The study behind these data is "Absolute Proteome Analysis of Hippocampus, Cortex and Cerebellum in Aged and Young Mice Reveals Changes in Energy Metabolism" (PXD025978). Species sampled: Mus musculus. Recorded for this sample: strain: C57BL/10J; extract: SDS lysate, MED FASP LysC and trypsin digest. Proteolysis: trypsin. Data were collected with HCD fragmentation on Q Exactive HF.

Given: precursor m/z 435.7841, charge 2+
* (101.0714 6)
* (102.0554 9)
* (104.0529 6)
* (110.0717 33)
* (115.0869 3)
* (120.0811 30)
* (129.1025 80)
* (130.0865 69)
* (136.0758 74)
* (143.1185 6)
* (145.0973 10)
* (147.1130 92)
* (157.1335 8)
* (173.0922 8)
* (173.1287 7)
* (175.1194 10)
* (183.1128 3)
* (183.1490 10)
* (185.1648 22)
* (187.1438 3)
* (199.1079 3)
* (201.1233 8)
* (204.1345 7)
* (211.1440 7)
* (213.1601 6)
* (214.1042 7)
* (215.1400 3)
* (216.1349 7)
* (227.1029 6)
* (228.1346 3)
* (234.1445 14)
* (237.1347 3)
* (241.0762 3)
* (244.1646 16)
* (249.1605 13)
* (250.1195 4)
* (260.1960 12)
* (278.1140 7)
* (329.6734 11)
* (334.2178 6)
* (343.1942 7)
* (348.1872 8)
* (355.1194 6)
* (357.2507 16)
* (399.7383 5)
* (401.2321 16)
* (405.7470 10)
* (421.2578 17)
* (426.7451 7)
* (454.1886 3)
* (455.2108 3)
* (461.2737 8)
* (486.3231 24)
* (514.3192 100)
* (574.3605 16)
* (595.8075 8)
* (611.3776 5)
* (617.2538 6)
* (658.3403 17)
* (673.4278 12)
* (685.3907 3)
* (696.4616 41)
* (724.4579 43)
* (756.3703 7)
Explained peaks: 147.1130 [y1]; 260.1960 [y2]; 357.2507 [y3]; 401.2321 [b3]; 514.3192 [b4]; 611.3776 [b5]; 724.4579 [b6]; 129.1025 [y1-H2O]; 130.0865 [y1-NH3]; 486.3231 [a4]; 696.4616 [a6]; 104.0529 [immonium M]
Assignment: MLRIPIK
Conf.: possible, 55%
Also possible: something unlisted, possible, 45%